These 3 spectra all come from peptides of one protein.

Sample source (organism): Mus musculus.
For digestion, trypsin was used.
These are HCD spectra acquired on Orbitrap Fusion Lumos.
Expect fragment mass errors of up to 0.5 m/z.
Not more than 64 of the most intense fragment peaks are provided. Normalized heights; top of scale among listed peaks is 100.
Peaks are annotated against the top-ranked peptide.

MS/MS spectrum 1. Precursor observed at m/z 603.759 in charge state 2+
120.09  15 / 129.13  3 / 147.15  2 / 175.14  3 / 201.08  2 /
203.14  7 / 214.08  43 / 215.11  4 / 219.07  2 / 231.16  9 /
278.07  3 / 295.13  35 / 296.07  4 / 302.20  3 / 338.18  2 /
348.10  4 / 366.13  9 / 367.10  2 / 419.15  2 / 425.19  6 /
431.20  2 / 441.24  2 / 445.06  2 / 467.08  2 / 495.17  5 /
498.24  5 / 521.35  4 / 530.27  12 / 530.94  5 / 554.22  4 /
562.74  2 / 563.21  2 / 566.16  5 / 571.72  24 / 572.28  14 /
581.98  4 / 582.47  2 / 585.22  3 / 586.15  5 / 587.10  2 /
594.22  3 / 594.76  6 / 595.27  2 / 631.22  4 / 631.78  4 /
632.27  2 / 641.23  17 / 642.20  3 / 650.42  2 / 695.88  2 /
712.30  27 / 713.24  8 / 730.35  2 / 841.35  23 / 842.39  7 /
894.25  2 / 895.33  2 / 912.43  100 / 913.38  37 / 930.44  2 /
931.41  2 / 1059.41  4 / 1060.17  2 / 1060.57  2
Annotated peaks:
175.14 y1
278.07 b2-NH3
295.13 b2
348.10 b3-H2O
366.13 b3
367.10 b3 iso1
425.19 y3
467.08 a4
495.17 b4
530.27 y9++
554.22 y4
566.16 b5
594.76 parent-H2O++
641.23 y5
642.20 y5 iso1
712.30 y6
713.24 y6 iso1
841.35 y7
842.39 y7 iso1
895.33 y8-NH3
912.43 y8
913.38 y8 iso1
1059.41 y9
Peptide: FM(+15.99)AEASESYR, 99%

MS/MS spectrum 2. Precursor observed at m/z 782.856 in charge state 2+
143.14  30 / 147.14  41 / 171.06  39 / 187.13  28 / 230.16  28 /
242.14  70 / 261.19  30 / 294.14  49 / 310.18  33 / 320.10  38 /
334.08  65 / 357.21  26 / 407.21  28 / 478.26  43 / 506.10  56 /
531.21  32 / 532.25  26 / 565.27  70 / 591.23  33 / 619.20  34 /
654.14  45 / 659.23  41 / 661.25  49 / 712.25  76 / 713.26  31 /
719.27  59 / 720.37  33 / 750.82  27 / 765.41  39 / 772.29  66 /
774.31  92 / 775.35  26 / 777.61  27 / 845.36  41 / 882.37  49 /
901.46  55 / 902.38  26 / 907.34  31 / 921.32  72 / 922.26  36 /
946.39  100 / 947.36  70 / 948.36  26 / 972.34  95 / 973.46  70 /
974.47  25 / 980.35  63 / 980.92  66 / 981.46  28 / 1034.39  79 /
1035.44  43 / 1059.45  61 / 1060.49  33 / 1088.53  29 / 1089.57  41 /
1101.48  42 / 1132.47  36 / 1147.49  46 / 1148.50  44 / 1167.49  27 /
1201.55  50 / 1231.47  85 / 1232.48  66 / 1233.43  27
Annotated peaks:
147.14 y1
187.13 b2
294.14 y2
334.08 b3
407.21 y3
478.26 y4
506.10 b5
565.27 y5
619.20 b6
712.25 y6
713.26 y6 iso1
946.39 y8
947.36 y8 iso1
1059.45 y9
1060.49 y9 iso1
1231.47 y11
1232.48 y11 iso1
Peptide: DAM(+15.99)GDLYAFSAIM(+15.99)K, 99%

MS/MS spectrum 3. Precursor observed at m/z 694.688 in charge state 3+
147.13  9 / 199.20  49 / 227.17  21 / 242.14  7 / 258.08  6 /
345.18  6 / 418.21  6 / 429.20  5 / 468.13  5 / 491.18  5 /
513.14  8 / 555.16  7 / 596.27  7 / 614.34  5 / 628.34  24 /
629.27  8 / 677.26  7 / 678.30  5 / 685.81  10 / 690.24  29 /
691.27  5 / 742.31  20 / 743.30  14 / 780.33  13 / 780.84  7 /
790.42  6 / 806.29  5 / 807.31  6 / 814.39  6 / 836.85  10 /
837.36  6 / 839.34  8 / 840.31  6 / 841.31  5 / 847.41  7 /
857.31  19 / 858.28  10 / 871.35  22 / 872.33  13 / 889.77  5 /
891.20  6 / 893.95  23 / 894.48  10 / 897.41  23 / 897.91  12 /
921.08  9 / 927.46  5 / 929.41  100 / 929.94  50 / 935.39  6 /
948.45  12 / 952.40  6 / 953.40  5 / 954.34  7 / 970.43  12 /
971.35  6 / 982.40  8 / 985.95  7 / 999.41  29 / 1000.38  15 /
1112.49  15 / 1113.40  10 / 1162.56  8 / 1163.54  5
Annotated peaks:
418.21 y3
596.27 b6-H2O
614.34 b6
628.34 y5
629.27 y5 iso1
742.31 y6 or b7
839.34 b8-H2O
857.31 b8
858.28 b8 iso1
871.35 y7
872.33 y7 iso1
897.41 b16++
952.40 b9-H2O
954.34 b17++
970.43 b9
971.35 b9 iso1
982.40 y8-NH3
999.41 y8
1000.38 y8 iso1
1112.49 y9
1113.40 y9 iso1
Peptide: QSSPLTQDIIQENPLQDR, 99%

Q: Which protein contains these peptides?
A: Breast cancer anti-estrogen resistance protein 3 homolog (Bcar3, Q9QZK2).

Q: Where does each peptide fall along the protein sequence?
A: QSSPLTQDIIQENPLQDR (75-92), DAMGDLYAFSAIMK (634-647), FMAEASESYR (744-753).

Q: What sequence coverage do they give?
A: covered=42; length=820 residues; coverage=5%